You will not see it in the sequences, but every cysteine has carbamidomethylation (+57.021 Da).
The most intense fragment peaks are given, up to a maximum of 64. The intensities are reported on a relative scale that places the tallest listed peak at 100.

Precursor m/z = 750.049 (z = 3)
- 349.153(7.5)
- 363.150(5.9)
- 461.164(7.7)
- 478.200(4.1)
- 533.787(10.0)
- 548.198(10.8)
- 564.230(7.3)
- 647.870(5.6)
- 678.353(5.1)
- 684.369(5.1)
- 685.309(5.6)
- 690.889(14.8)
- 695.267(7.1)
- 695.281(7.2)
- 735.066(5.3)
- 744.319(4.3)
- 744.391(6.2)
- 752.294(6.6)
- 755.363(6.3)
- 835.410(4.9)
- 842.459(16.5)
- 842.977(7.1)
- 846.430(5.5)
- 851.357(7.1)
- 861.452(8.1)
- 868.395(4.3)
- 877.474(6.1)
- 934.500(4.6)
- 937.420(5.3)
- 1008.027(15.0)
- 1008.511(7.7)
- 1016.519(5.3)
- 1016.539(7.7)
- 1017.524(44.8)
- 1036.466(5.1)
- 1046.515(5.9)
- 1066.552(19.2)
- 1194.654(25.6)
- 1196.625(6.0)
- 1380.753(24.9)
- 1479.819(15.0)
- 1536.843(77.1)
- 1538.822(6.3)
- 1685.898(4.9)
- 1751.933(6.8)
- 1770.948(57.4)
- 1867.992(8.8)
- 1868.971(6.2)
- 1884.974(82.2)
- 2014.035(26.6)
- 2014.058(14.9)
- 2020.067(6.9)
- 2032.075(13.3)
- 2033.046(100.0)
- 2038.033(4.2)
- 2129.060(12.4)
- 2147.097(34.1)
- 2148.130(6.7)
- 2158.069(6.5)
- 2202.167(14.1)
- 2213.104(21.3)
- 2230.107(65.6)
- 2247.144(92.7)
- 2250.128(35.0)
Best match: TN[+0.9840]FNSFGVSVKPGLDYFLNK 95%
Share of listed intensity explained: 50% | Precursor neutral mass: 2247.125 Da | Order not fixed by the main ion series: S9-V10, P12-D15, Y16-K20
Assignments:
1884.974  y17
1536.843  y14
1770.948  y16
2147.097  y19
2014.035  y18-H2O
1194.654  y10
1380.753  y12
1066.552  y9
842.459  y15^2
1008.027  y18-NH3^2
1479.819  y13
690.889  y12^2
2032.075  y18
2129.060  y19-H2O
548.198  b5-NH3
533.787  y9^2
1867.992  y17-NH3
1016.539  y18^2
461.164  b4-NH3
349.153  int. FNS
695.267  b6-NH3
851.357  b8-NH3
752.294  b7-NH3
877.474  y16-NH3^2
937.420  b9-H2O
1036.466  b10-H2O
684.369  y5
934.500  y17-NH3^2
868.395  b8
478.200  b4

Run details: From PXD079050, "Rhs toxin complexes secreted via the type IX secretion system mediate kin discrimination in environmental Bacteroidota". The sample analysed here came from Chryseobacterium nematophagum. Recorded for this sample: material: culture supernatant (secreted proteins); time: overnight culture; extract: TCA precipitation. enzyme=trypsin. Spectra were acquired on timsTOF HT.